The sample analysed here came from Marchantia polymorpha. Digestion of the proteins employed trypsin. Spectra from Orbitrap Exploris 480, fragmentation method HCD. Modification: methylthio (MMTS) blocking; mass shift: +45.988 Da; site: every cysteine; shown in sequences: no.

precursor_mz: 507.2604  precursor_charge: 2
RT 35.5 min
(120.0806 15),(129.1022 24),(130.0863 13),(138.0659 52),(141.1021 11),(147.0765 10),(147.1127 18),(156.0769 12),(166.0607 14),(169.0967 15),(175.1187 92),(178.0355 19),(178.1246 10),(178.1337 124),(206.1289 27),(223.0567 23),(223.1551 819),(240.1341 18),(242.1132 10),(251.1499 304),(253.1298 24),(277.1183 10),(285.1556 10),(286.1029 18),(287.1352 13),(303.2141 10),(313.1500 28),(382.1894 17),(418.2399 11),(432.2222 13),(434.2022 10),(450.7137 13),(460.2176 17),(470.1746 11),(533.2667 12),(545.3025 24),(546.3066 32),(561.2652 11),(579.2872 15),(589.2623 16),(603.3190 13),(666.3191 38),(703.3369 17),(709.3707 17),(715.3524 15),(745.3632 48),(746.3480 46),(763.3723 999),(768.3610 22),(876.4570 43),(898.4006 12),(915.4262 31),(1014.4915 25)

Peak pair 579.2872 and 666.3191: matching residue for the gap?
Between the peaks lies a gap of 87.0319, matching serine (S), for which the residue mass is 87.0320.

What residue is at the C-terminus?
R (arginine).

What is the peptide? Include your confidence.
HIPSGAFER
Estimated confidence: 0.99

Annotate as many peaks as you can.
y7 763.3723, a2 223.1551, b2 251.1499, y1 175.1187, y7-H2O 745.3632, y7-NH3 746.3480, y8 876.4570, y6 666.3191, PSGA internal 313.1500, PSGAF internal 460.2176, y7(2+) 382.1894, PSGAFE internal 589.2623, y5 579.2872, imm F 120.0806, y2-NH3 287.1352, FE internal 277.1183, y3-NH3 434.2022, PSG internal 242.1132

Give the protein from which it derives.
non-specific serine/threonine protein kinase (AXG93_1762s1220, A0A176WAL4), residues 1217 to 1225 (not unique: other genes encoding it, 1).

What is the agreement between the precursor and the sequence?
With a calculated m/z of 507.2618, the error comes to -2.7 ppm.